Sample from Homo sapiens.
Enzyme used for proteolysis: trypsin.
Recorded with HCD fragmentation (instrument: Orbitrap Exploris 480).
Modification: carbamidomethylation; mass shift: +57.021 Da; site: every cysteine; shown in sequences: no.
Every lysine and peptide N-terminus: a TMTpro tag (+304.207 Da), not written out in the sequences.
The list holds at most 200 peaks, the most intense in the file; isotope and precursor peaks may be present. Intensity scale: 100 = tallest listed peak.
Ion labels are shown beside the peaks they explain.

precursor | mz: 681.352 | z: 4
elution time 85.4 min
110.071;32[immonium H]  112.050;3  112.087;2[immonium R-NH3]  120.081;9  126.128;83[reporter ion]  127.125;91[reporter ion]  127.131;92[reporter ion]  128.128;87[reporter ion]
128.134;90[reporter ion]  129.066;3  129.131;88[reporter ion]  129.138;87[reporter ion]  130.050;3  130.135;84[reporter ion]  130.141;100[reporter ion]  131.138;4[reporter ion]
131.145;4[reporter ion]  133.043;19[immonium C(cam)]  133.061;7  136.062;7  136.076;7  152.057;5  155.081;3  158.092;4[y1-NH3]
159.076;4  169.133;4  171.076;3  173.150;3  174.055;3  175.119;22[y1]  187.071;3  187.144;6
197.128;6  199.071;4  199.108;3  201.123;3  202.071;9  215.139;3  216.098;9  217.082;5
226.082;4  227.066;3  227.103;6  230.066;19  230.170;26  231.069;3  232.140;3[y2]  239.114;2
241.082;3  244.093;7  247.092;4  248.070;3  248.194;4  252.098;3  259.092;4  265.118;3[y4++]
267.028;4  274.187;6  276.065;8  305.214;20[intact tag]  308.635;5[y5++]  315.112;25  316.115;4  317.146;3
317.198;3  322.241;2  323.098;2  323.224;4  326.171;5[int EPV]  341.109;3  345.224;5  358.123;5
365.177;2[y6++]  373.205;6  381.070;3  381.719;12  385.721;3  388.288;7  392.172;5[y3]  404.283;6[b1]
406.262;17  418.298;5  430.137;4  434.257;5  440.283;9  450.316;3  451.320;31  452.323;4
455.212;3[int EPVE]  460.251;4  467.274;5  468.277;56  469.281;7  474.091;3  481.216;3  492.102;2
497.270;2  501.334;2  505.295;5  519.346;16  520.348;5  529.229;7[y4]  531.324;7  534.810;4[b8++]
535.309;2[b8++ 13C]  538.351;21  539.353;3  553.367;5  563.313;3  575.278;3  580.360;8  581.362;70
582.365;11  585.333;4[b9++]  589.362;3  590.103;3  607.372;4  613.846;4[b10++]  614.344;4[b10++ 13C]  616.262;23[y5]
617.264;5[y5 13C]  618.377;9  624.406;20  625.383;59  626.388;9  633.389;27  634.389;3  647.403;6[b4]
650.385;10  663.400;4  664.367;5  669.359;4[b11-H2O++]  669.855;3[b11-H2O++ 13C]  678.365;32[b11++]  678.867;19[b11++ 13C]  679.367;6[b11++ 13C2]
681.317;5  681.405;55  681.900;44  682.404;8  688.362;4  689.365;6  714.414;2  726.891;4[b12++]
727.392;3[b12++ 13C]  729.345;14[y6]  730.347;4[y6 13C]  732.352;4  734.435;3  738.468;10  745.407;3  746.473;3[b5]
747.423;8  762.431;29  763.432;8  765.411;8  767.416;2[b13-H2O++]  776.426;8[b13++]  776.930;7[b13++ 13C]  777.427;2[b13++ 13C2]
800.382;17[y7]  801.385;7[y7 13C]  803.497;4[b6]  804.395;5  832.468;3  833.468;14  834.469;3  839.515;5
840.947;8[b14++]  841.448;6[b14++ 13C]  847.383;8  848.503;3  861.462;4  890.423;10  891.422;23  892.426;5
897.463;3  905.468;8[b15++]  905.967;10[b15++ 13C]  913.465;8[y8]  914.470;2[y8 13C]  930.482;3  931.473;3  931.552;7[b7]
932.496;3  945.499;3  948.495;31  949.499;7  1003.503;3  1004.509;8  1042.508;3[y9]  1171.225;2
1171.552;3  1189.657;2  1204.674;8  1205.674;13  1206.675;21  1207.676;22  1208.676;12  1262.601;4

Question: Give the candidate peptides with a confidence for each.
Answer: VVGSVGQHTGEPVEELALSHCGR
Conf.: confident
Probably mixed in: IAEVDASVVR/2 at m/z 681.90, with y2 274.187, y5 531.324, b3 618.377, b5 832.468, y9 945.499